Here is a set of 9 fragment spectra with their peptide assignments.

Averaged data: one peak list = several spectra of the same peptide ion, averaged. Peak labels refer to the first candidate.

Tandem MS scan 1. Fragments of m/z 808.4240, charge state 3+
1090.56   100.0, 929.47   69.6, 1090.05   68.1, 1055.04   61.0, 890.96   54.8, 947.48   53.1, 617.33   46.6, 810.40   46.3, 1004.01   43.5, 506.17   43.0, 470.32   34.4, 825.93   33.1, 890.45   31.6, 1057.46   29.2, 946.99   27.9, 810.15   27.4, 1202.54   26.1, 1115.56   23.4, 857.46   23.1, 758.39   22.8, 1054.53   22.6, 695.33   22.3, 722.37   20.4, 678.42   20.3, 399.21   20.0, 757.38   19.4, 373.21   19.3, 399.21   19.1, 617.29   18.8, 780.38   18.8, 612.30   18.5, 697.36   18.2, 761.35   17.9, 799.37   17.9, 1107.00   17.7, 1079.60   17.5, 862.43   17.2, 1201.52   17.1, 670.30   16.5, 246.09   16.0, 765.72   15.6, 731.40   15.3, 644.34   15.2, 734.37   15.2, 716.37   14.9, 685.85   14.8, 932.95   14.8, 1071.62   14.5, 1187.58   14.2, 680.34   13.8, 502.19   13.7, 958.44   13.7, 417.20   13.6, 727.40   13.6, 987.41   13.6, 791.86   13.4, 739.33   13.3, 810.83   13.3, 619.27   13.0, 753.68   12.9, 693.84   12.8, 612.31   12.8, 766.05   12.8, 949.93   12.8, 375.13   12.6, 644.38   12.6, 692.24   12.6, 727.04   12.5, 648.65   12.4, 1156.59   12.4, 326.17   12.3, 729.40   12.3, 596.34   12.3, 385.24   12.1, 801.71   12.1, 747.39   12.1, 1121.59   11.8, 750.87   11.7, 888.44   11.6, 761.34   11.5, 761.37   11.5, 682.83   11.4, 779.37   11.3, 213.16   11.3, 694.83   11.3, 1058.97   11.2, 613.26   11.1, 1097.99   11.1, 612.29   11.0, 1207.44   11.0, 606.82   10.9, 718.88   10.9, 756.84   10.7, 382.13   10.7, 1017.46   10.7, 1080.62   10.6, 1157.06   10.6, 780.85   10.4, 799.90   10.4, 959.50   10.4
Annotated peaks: b4 (417.20) | y4 (470.32) | b6 (644.34) | y6 (678.42) | y19³⁺ (727.04) | y14²⁺ (825.93) | y15²⁺ (890.45) | y15²⁺ 13C (890.96) | y16²⁺ (946.99) | y16²⁺ 13C (947.48) | y17²⁺ (1004.01) | b18-NH3²⁺ (1017.46) | y18²⁺ (1054.53) | y9 (1079.60) | y9 13C (1080.62) | y19²⁺ (1090.05) | y19²⁺ 13C (1090.56)
Leading candidate: LMATNLESAYHLC[Carbamidomethyl]QIAHPLLK (confidence 0.90)

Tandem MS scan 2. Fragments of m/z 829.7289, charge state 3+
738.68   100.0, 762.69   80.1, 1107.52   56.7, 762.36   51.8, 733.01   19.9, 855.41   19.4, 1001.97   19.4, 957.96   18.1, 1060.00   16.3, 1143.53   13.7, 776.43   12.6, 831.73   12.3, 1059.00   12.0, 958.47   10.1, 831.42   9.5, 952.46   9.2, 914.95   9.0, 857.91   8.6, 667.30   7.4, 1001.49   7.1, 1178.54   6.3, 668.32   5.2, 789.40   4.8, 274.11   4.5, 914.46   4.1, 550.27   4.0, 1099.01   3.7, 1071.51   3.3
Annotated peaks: b3 (274.11) | y20³⁺ (738.68) | y21³⁺ (762.36) | y21³⁺ 13C (762.69) | y8 (789.40) | y15²⁺ (857.91) | y16²⁺ (914.46) | y9 (952.46) | y17²⁺ (957.96) | y17²⁺ 13C (958.47) | y18²⁺ (1001.49) | y19²⁺ (1059.00) | y10-H2O (1071.51) | y20-NH3²⁺ (1099.01) | y20²⁺ (1107.52) | y22²⁺ (1178.54)
Leading candidate: MAAPDSSINNFHLHYGVNVDGTK (confidence 0.90)

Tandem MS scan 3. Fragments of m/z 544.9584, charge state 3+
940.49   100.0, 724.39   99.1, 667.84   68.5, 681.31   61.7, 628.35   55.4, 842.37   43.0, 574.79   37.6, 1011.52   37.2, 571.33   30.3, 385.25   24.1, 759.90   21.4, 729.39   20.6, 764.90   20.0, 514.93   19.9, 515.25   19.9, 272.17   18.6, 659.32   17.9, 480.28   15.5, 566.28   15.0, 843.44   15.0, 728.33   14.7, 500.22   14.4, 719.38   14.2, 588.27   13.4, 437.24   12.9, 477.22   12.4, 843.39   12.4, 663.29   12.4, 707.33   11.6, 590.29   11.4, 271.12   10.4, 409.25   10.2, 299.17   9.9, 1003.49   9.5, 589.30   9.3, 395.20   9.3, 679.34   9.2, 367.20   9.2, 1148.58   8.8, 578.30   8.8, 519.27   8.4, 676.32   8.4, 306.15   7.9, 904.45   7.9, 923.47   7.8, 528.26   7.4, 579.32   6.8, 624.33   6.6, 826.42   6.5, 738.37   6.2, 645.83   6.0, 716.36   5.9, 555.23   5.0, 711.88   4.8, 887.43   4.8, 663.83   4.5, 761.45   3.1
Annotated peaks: y2 (272.17) | b3 (299.17) | int(HAP) (306.15) | y3 (385.25) | int(SVHA) (395.20) | int(LSVH) (437.24) | y10-NH3²⁺ (566.28) | y4 (571.33) | y10²⁺ (574.79) | y11²⁺ (624.33) | y5 (628.35) | y12-NH3²⁺ (659.32) | y12²⁺ (667.84) | b7-NH3 (676.32) | y13²⁺ (724.39) | y6 (729.39) | y14²⁺ (759.90) | y7-NH3 (826.42) | y7 (843.44) | b9-NH3 (887.43) | b9 (904.45) | y8-NH3 (923.47) | y8 (940.49) | y9 (1011.52) | y10 (1148.58)
Leading candidate: NALSVHAPNTGWIPR (confidence 0.99)

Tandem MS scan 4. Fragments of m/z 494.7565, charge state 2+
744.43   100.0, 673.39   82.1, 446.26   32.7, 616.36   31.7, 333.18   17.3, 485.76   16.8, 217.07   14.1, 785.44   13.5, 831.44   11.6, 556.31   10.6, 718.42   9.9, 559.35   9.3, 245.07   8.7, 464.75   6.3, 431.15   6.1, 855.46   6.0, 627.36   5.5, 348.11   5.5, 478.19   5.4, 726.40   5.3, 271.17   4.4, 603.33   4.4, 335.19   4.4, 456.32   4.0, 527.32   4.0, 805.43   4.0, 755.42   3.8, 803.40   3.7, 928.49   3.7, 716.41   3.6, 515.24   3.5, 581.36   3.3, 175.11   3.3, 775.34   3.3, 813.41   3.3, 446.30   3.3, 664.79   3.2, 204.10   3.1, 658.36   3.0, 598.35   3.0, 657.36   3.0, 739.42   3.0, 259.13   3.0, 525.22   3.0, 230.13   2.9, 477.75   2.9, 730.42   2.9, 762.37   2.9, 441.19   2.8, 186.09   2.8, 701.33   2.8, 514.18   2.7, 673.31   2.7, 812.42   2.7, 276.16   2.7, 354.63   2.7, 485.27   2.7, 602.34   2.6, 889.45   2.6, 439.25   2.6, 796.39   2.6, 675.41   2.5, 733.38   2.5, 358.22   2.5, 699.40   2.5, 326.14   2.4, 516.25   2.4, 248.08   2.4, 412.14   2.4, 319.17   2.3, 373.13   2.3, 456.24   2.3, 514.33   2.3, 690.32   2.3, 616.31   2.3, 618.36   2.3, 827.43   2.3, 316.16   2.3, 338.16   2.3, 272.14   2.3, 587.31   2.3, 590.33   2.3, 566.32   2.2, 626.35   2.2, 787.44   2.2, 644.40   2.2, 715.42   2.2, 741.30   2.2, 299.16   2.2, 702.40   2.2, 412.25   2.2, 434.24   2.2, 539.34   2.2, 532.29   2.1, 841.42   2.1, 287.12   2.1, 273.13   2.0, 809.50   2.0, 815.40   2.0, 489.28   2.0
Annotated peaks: y1 (175.11) | a2 (217.07) | b2 (245.07) | y2-NH3 (259.13) | y5-H2O²⁺ (271.17) | y2 (276.16) | y3-NH3 (316.16) | y3 (333.18) | b4 (373.13) | b5-H2O (412.14) | y4 (446.26) | p-H2O²⁺ (485.76) | b6-H2O (525.22) | y5 (559.35) | y6-H2O (598.35) | y6 (616.36) | y7 (673.39) | y8-H2O (726.40) | y8 (744.43) | b9-H2O (796.39) | y9-H2O (855.46)
Leading candidate: N[Deamidated]EAGGIIGTR (confidence 0.99)

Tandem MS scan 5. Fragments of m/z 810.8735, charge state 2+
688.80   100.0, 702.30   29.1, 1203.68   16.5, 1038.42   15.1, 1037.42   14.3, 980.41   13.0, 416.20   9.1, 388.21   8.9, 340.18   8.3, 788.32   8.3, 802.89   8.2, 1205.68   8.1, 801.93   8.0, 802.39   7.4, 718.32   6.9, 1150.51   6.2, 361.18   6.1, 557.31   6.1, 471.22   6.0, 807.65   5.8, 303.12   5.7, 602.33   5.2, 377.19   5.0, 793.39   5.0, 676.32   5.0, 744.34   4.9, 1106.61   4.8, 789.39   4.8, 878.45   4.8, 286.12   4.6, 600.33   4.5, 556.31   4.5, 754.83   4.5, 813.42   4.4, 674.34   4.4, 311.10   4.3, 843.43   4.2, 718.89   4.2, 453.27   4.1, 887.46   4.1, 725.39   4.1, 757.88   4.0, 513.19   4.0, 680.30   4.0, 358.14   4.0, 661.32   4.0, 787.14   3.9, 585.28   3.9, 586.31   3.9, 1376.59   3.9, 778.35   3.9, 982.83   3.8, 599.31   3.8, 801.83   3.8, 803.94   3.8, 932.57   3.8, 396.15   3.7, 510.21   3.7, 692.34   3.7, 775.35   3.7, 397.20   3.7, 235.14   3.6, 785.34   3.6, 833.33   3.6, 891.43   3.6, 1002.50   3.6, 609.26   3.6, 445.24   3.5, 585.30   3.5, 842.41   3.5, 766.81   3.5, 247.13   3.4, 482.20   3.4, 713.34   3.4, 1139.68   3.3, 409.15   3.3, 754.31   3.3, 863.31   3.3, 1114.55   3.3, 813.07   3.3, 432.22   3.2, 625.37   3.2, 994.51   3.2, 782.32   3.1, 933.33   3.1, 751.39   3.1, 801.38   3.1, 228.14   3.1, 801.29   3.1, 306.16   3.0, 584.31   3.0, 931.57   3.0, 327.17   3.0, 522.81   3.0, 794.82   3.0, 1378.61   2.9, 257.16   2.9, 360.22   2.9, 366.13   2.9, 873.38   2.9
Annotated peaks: int(PEL) (340.18) | int(MPE) (358.14) | y3 (361.18) | int(PELG) (397.20) | b4 (471.22) | y9-H2O²⁺ (510.21) | a5 (556.31) | b5 (584.31) | y12-NH3²⁺ (680.30) | y12²⁺ (688.80) | y6 (702.30) | y13²⁺ (754.31) | y13²⁺ 13C (754.83) | y7 (833.33) | y8 (980.41) | y9 (1037.42) | y9 13C (1038.42) | y10 (1150.51) | y12 (1376.59)
Leading candidate: LMPELGFMPEDADR (confidence 0.99)

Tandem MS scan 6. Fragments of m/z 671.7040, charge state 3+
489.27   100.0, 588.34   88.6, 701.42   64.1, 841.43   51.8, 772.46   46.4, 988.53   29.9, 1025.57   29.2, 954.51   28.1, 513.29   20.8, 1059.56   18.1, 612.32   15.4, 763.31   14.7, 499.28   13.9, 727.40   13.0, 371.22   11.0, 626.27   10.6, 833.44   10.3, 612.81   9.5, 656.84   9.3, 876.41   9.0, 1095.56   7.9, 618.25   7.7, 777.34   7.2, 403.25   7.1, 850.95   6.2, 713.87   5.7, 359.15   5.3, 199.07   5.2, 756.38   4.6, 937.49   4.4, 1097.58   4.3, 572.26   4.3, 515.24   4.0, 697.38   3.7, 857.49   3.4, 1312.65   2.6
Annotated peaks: int(ASEA) (359.15) | b4 (371.22) | y5 (489.27) | b6 (499.28) | y6 (588.34) | y7 (701.42) | y8 (772.46) | b9 (841.43) | b10-NH3 (937.49) | b10 (954.51) | y10 (988.53) | y11 (1059.56) | b12-NH3 (1095.56) | b14 (1312.65)
Leading candidate: LGVTGAVQDIASEALVSVAGR (confidence 0.90)

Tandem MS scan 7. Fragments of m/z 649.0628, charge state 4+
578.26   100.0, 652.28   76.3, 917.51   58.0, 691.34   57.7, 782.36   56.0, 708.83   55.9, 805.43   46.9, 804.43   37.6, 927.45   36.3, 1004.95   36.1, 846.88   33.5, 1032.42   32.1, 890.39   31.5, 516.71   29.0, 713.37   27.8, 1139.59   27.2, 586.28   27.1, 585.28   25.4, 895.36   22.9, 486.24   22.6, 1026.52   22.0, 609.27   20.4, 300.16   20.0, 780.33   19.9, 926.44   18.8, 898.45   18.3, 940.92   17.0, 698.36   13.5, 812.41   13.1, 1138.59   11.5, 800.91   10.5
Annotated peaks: b2 (300.16) | b3 (486.24) | y8²⁺ (516.71) | y11²⁺ (652.28) | y12²⁺ (708.83) | b6 (713.37) | y6 (780.33) | y13²⁺ (782.36) | y14²⁺ (846.88) | y15²⁺ (890.39) | y7 (895.36) | y16²⁺ (940.92) | y18²⁺ (1004.95) | y8 (1032.42)
Leading candidate: LWWVGATSEFLSALHDSSYMHR (confidence 0.99)

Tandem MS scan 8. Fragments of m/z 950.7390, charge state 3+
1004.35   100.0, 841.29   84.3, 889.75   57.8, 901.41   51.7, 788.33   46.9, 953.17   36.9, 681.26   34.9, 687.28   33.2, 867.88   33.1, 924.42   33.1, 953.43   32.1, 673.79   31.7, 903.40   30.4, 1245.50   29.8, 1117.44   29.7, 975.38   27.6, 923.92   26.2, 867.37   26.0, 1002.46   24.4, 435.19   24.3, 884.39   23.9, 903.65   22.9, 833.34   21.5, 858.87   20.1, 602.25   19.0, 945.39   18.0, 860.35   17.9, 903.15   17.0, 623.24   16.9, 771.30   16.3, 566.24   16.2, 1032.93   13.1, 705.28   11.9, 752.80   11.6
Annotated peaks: y3 (435.19) | y4 (566.24) | b5 (602.25) | y9²⁺ (623.24) | y5 (681.26) | y10²⁺ (687.28) | y11²⁺ (752.80) | b6-NH3 (771.30) | b6 (788.33) | y6 (841.29) | y13²⁺ (860.35) | b7-NH3 (884.39) | b7 (901.41) | y15²⁺ (975.38) | b8 (1002.46) | y7 (1004.35) | y8 (1117.44) | y9 (1245.50)
Leading candidate: LMENNWLTENTMQQLYC[Carbamidomethyl]DMC[Carbamidomethyl]QK (confidence 0.99)

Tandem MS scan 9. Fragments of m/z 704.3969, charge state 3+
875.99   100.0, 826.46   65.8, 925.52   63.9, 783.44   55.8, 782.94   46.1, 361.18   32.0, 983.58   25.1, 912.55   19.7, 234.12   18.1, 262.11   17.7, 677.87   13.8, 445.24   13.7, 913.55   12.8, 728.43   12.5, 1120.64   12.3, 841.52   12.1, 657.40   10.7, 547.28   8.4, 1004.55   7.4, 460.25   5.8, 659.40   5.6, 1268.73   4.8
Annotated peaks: a2 (234.12) | b2 (262.11) | b3 (361.18) | y5 (445.24) | b4 (460.25) | b5 (547.28) | y7 (657.40) | y14²⁺ (677.87) | y8 (728.43) | y16²⁺ (782.94) | y16²⁺ 13C (783.44) | y17²⁺ (826.46) | y9 (841.52) | y18²⁺ (875.99) | y10 (912.55) | y10 13C (913.55) | y19²⁺ (925.52) | y11 (983.58) | y12 (1120.64)
Leading candidate: NFVVSPLSFHAALALVAAGAR (confidence 0.99)

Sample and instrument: Sampled organism(s): Zea mays. Fragmentation was carried out by CID.